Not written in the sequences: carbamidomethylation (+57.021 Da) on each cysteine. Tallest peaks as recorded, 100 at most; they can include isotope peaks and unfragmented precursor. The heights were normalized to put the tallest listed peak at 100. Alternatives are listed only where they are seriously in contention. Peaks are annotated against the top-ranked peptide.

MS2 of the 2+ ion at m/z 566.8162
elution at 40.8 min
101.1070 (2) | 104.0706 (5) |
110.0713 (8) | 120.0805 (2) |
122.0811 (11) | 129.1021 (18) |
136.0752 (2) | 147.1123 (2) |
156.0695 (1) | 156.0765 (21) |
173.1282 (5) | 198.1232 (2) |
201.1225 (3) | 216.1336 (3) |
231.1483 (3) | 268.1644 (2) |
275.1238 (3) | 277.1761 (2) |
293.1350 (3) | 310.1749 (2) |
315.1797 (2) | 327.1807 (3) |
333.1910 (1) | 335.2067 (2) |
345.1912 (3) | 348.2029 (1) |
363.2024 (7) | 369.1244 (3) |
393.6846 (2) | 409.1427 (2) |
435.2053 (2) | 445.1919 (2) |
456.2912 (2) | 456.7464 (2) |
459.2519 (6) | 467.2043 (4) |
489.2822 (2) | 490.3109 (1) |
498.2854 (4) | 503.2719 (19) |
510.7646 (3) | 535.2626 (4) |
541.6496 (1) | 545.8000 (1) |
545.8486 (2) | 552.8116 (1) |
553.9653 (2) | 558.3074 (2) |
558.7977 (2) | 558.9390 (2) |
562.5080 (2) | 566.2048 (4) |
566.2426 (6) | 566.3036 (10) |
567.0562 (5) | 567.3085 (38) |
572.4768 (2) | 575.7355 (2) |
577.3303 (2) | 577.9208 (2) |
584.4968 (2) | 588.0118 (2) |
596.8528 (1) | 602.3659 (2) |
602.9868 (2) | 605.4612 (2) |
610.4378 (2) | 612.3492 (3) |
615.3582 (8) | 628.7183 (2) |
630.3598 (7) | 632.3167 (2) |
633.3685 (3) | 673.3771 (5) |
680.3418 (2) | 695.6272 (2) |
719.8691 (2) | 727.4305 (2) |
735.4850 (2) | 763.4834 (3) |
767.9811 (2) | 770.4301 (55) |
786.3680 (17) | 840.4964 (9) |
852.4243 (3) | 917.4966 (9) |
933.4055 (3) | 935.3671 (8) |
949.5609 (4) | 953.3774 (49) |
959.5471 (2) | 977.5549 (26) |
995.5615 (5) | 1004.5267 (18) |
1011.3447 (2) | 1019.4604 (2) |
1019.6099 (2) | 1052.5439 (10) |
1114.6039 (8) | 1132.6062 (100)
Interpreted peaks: a1 = 101.1070, immonium H = 110.0713, immonium F = 120.0805, y1 = 156.0765, b2-H2O = 198.1232, b2 = 216.1336, PGI internal = 268.1644, y2-H2O = 275.1238, y2 = 293.1350, a3 = 335.2067, b3-H2O = 345.1912, PLH internal = 348.2029, b3 = 363.2024, y8²⁺ = 459.2519, b9²⁺ = 489.2822, y4 = 503.2719, parent-NH3²⁺ = 558.3074, a6 = 602.3659, b6-H2O = 612.3492, PGIPLH internal = 615.3582, b6 = 630.3598, y6 = 673.3771, y7 = 770.4301, b8 = 840.4964, y8 = 917.4966, a9 = 949.5609, b9-H2O = 959.5471, b9 = 977.5549, y9 = 1004.5267
Candidate peptides:
1. KSFPGIPLHH, 0.99
Modified residues: none; Formula: C54H81N15O12; Calculated mass: 1131.6189 Da; Bonds covered: 7 of 9; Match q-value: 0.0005; From protein: Cyclin-dependent kinase 7 (CDK7, P50613); Protein positions: 250-259; Observed mass: 1131.618 Da; Order taken from the database: G5-I6, P7-L8

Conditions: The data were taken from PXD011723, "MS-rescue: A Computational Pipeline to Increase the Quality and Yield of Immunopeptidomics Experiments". The sample was prepared from Homo sapiens. Immunopeptidomics of the Jurkat T-cell leukemia line, in which HLA class I peptides were isolated after cell lysis with different detergents at concentrations above or below their critical micelle concentration. The data serve to test a computational pipeline that refines peptide-spectrum assignment using the HLA allele binding specificities of the cell line. Data were acquired on peptides that had not been treated with a protease. The instrument in this experiment was Orbitrap Fusion Lumos.